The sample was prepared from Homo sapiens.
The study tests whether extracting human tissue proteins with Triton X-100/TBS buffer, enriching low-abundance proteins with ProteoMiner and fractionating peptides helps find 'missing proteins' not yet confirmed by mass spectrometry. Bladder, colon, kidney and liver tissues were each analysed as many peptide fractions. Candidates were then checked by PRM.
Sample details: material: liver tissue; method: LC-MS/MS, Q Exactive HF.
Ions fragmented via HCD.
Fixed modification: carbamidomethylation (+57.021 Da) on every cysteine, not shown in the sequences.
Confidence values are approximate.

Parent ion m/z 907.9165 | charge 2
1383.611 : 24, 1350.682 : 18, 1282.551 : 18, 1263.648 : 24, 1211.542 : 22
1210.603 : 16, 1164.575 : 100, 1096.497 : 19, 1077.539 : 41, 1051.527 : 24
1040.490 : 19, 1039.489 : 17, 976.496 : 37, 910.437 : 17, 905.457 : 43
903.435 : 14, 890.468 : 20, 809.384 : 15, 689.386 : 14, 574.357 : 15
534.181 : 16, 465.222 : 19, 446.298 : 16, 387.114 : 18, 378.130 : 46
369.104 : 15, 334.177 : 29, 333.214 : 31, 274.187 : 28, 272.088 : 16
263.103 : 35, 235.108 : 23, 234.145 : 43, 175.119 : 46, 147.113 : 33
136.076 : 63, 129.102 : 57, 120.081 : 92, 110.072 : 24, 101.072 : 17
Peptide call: FDDSSVSTASEDQIVSK
ID confidence: almost certain
Alternatives: none close
Molecular formula: C75H119N19O33
Precursor mass error: -1.8 ppm
Explained intensity: 59%
Bonds covered: 14 of 16
Residues the ladder does not order: F1-D2, S10-E11
Peak labels:
1383.611 : 24 n/a, 1350.682 : 18 y13, 1282.551 : 18 n/a, 1263.648 : 24 y12, 1211.542 : 22 n/a
1210.603 : 16 n/a, 1164.575 : 100 y11, 1096.497 : 19 n/a, 1077.539 : 41 y10, 1051.527 : 24 n/a
1040.490 : 19 n/a, 1039.489 : 17 n/a, 976.496 : 37 y9, 910.437 : 17 n/a, 905.457 : 43 y8
903.435 : 14 n/a, 890.468 : 20 n/a, 809.384 : 15 n/a, 689.386 : 14 y6, 574.357 : 15 y5
534.181 : 16 b5-H2O, 465.222 : 19 n/a, 446.298 : 16 y4, 387.114 : 18 n/a, 378.130 : 46 b3
369.104 : 15 n/a, 334.177 : 29 n/a, 333.214 : 31 y3, 274.187 : 28 n/a, 272.088 : 16 n/a
263.103 : 35 b2, 235.108 : 23 a2, 234.145 : 43 y2, 175.119 : 46 n/a, 147.113 : 33 y1
136.076 : 63 n/a, 129.102 : 57 y1-H2O, 120.081 : 92 immonium F, 110.072 : 24 n/a, 101.072 : 17 immonium Q